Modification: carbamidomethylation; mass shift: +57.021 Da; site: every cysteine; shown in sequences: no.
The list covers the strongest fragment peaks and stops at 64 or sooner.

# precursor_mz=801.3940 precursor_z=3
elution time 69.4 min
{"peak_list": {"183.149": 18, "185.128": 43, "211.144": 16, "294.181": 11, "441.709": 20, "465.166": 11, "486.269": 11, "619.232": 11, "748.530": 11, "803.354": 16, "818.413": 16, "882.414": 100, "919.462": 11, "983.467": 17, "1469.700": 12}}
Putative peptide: AIADDYATLPLFQTPSM(+15.99)WAFK
Certainty: about even
Observed mass: 2401.160 Da
Assignments:
int. LP-CO	183.149
b2	185.128
int. LP	211.144
y2	294.181
y7^2	441.709
int. PLFQ	486.269
b8-H2O	803.354
y7	882.414
y8-CH4SO	919.462
y8	983.467

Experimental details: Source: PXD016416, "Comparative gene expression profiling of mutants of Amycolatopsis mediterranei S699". Sampled organism(s): Amycolatopsis mediterranei S699. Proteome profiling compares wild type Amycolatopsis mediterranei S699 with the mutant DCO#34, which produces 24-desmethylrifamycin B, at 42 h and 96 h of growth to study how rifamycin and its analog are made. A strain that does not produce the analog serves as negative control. Conditions of this sample: material: cells. Enzymatic digestion was performed using trypsin. Measured on Q Exactive.